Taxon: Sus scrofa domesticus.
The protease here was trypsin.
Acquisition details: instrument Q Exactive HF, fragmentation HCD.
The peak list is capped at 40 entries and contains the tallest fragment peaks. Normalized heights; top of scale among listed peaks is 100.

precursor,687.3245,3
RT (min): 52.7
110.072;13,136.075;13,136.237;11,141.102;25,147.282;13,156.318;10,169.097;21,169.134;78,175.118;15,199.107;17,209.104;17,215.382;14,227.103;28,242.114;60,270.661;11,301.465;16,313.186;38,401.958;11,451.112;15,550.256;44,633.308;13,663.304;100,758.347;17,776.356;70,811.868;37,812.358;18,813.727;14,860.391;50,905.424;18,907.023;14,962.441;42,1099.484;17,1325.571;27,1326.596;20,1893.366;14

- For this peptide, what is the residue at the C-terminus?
  Arginine (R)

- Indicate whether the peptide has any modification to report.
  Yes (carbamidomethylation on C16).

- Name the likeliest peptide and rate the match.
  SGPVPAPEPEHGSGQC(+57.02)GGAIR
Estimated probability: 0.99

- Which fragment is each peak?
  175.118 y_1 +R, 633.308 y_6, 905.424 y_9 +SGQ, 962.441 y_10 +G, 1099.484 y_11 +H, 550.256 y_11 2+, 663.304 y_13 2+ +PE, 776.356 y_15 2+ +PE, 811.868 y_16 2+ +A, 860.391 y_17 2+ +P, 242.114 b_3 +SGP, 141.102 int(PA-CO), 169.097 int(PA), 199.107 int(PE-CO), 227.103 int(PE), 110.072 immonium H

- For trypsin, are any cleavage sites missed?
  None.

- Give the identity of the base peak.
  Identity of m/z 663.304: y_13 2+ - the last 13 residues (PEHGSGQCGGAIR), charge 2+.

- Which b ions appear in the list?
  b3.